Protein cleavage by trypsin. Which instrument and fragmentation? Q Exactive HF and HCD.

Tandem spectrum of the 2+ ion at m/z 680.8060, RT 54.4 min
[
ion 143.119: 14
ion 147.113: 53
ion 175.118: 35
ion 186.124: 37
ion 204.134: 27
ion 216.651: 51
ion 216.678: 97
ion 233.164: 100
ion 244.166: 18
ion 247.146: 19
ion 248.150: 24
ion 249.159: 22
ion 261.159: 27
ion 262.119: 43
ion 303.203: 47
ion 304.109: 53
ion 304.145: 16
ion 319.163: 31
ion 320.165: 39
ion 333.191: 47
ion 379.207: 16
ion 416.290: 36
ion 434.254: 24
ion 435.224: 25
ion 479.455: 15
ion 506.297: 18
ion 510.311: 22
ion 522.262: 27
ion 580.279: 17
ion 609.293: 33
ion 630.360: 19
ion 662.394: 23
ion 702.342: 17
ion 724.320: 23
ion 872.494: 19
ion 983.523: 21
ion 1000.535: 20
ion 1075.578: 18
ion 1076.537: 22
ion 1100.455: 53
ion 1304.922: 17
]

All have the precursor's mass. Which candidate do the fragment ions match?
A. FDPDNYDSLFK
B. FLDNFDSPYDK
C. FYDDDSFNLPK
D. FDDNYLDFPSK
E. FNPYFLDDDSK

B, peptide FLDNFDSPYDK. Series b and y, matched ions: 1 for A, 6 for B, 2 for C, 2 for D and 2 for E.

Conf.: 99%
Fragment matches: y1 (147.113); a2 (233.164); b2 (261.159); y4 (522.262); y5 (609.293); y6 (724.320); y9 (1100.455)